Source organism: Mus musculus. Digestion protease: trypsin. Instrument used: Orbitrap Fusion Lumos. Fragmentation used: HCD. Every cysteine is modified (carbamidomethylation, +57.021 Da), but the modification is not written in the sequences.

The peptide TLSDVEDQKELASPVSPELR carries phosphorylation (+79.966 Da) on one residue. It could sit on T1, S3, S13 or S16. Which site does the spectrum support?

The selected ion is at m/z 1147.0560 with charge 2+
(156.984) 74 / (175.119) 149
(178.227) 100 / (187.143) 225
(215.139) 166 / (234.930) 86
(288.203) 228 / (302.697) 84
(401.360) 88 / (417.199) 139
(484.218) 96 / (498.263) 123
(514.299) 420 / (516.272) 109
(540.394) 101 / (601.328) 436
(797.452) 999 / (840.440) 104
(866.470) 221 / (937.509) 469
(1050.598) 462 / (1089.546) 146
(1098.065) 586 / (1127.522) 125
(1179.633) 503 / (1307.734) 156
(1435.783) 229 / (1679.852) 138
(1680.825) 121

S13 accounts for y5+ at 601.328 and y7+ at 797.452, which S16 cannot do. For b4+ at 417.199 and b5+ at 516.272, S13 gives a match and placement on S3 gives none. A modification at S13 accounts for b2+ at 215.139, b4+ at 417.199 and b5+ at 516.272, whereas one at T1 does not. The site turns out to be S13: TLSDVEDQKELAS(+79.97)PVSPELR.

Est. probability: 99%
Labelled peaks: y7+ 797.452; p-H3PO4++ 1098.065; y11-H3PO4+ 1179.633; y9-H3PO4+ 937.509; y10-H3PO4+ 1050.598; y5+ 601.328; y4+ 514.299; y13-H3PO4+ 1435.783; y2+ 288.203; a2+ 187.143; y8-H3PO4+ 866.470; b2+ 215.139; y12-H3PO4+ 1307.734; y1+ 175.119; b4+ 417.199; y15-H3PO4+ 1679.852; b10-H2O+ 1127.522; b5+ 516.272; y15-H3PO4++ 840.440